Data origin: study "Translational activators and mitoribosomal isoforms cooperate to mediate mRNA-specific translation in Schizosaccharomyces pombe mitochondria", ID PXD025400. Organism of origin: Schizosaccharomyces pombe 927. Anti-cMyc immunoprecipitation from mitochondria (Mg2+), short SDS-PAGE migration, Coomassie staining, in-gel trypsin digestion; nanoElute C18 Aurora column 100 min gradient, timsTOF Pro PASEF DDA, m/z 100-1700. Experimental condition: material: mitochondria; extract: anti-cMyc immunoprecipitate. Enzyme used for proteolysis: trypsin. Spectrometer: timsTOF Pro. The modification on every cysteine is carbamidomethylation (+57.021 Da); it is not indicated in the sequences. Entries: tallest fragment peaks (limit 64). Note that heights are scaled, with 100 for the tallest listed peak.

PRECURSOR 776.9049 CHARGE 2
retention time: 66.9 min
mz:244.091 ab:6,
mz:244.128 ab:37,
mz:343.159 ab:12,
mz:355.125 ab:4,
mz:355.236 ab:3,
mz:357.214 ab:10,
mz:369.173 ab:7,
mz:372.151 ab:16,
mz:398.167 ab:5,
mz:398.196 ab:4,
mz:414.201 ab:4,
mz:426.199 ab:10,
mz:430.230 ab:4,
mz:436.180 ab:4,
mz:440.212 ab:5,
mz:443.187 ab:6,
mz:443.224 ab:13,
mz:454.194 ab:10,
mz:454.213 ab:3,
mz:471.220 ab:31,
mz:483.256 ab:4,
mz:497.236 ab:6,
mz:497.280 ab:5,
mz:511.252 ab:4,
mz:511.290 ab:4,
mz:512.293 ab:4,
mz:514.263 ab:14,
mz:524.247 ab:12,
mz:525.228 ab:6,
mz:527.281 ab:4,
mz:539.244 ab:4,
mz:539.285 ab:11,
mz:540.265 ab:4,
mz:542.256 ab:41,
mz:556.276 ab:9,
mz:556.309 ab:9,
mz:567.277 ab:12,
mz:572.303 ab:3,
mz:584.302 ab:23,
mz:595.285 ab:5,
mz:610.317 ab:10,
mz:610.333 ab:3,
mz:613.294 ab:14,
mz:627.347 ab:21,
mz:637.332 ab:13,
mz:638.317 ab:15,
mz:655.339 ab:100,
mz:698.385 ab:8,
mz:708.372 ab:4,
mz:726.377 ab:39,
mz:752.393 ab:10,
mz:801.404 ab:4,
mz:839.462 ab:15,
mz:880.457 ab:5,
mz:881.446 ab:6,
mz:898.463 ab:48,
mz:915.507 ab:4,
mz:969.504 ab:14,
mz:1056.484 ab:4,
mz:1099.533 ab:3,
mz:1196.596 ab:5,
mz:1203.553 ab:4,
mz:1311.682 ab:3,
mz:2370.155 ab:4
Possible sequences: {"GANEVIAPGATSGALPQ": 0.99}
Elemental formula: C66H109N19O24 | Intensity explained: 64% | Source protein: Mitochondrial import receptor subunit tom22 (tom22, O13813) | Location: 128-144 | Taxon: Schizosaccharomyces pombe | Observed mass: 1551.795 Da
Fragment annotation:
244.091,NE internal
244.128,y2
343.159,NEV internal
355.125,b4-17
357.214,y3
372.151,b4
414.201,ANEV internal
443.224,a5
454.194,b5-17
471.220,b5
556.309,a6
567.277,b6-17
572.303,y6
584.302,b6
627.347,a7
637.332,b7-18
638.317,b7-17
655.339,b7
726.377,y8-18
752.393,b8
801.404,y9
880.457,b10
881.446,y10-17
898.463,y10
969.504,y11
1196.596,b14